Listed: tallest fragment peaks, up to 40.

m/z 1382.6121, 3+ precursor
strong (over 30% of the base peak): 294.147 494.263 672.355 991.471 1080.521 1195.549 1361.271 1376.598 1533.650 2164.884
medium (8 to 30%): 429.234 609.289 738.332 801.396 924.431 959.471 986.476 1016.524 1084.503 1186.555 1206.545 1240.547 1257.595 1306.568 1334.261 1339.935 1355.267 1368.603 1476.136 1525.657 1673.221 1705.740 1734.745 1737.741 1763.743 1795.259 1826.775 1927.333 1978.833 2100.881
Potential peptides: {"VEVTKDEGQAEATNM[Oxidation]DEDADGKKEQTDDGVSVEDTVM[Oxidation]K": "probable"}
Formula: C165H269N45O75S2 | Precursor error: +2.0 ppm | Explained intensity: 86% | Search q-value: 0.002 | Neutral mass: 4144.814 Da | Order not shown by the fragments: V1-E2, V3-T4, G8-Q9, A10-E11, T13-D16, E17-D18, A19-D20, G21-D27, G29-V30, S31-V32, T35-V36, M37-K38
What each peak is: 1361.271 (parent-CH4SO+++), 1080.521 (y10), 991.471 (y18++), 494.263 (y4), 672.355 (b6), 2164.884 (b20), 1376.598 (parent-H2O+++), 1195.549 (y11), 294.147 (y2), 1533.650 (b28++), 1084.503 (y20++), 801.396 (b7), 924.431 (y8), 1016.524 (y10-CH4SO), 959.471 (y18-CH4SO++), 1734.745 (b16), 1186.555 (b11), 1476.136 (b27++), 609.289 (y5), 738.332 (y6), 1795.259 (y33++), 986.476 (b9), 1737.741 (y32++), 429.234 (b4), 1257.595 (b12), 1206.545 (y22++), 1826.775 (b34++), 1673.221 (y31++), 1705.740 (y32-CH4SO++), 2100.881 (b20-CH4SO), 1306.568 (y36+++)

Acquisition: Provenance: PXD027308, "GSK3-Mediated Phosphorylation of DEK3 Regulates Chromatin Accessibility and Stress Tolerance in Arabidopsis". The sample originates from Arabidopsis thaliana. The sample: material: seedling nuclei; time: 10 days old; genotype: DEK3 T313D-GFP (phospho-mimic); treatment: GFP immunoprecipitation; extract: anti-GFP pull-down of cross-linked nuclear extract. The proteins had been digested by trypsin. MS instrument: Q Exactive | fragmentation: HCD.